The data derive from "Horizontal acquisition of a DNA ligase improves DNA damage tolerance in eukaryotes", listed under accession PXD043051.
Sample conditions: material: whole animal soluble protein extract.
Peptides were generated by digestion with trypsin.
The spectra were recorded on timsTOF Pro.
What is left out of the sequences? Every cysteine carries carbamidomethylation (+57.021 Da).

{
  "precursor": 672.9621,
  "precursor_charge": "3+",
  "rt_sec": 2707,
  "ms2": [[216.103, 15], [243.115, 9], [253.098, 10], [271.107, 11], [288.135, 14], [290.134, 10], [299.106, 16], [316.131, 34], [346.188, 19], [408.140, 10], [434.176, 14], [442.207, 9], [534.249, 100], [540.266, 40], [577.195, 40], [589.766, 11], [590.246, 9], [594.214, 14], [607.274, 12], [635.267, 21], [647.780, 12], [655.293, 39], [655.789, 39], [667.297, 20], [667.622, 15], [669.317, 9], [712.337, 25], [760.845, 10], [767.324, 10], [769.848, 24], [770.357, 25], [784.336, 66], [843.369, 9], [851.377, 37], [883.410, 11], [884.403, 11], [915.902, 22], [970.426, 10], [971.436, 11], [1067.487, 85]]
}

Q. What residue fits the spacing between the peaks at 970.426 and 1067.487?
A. Subtraction gives 97.061, which matches the residue mass of proline (P) (97.053).

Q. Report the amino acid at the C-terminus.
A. Residue: arginine (R).

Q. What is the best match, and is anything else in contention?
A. WEYDLNEPSIDDGHNGR
How sure: 0.99

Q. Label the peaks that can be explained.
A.
- 534.249: y10++
- 1067.487: y10+
- 540.266: y5+
- 655.789: y12++
- 655.293: y6+
- 851.377: y15++
- 316.131: b2+
- 712.337: y13++
- 769.848: y14++
- 915.902: y16++
- 667.297: precursor-NH3+++
- 346.188: y3+
- 288.135: a2+
- 594.214: b4+
- 883.410: y8+
- 589.766: y11-H2O++
- 971.436: y9+ 13C
- 408.140: EYD internal
- 760.845: y14-H2O++
- 970.426: y9+
- 442.207: y8++
- 590.246: y11-NH3++

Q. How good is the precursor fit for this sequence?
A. The m/z should be 672.9609 in theory, so the error is +1.7 ppm.

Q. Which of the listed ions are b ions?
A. b2 and b4.

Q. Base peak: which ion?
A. The peak at m/z 534.249 is the ion y10++, which here means the last 10 residues (PSIDDGHNGR), charge 2+.

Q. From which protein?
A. 5'-AMP-activated protein kinase subunit beta-1 (EDS130_LOCUS17186, A0A815GT98, Adineta ricciae), residues 144 to 160.